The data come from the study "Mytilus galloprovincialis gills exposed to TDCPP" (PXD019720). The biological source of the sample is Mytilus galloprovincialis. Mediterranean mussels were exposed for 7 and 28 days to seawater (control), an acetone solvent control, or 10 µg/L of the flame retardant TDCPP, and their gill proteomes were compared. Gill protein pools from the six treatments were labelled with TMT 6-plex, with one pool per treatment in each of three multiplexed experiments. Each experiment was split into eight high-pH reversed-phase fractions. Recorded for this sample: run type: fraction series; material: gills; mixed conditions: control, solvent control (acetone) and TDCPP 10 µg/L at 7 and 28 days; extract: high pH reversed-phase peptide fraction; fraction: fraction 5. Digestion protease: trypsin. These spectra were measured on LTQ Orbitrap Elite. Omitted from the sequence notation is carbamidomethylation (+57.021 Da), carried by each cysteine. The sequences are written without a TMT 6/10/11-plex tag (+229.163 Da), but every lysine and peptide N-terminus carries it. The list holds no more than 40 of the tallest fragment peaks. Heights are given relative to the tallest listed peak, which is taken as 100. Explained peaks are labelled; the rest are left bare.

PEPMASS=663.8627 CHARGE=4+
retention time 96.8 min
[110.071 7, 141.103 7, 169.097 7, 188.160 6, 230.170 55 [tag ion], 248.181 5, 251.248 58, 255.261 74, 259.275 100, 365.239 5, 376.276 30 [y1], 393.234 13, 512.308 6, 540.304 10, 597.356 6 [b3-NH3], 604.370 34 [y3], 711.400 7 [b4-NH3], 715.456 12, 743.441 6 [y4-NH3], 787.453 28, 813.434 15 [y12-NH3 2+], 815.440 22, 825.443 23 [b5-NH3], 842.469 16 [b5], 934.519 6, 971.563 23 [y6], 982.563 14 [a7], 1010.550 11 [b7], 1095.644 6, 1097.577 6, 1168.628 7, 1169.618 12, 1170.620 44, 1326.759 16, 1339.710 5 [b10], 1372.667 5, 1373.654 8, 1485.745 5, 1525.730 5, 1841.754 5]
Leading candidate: LRDNNPAITDLNDPNRPMK
Probability: 90%
Chemical formula: C107[13C]8H192N32[15N]2O35S
Share of listed intensity explained: 34%
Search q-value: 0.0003
Measured neutral mass: 2651.422 Da
Order taken from the database: L1-N5, P6-A7, I8-D10, L11-D13, P14-R16, P17-M18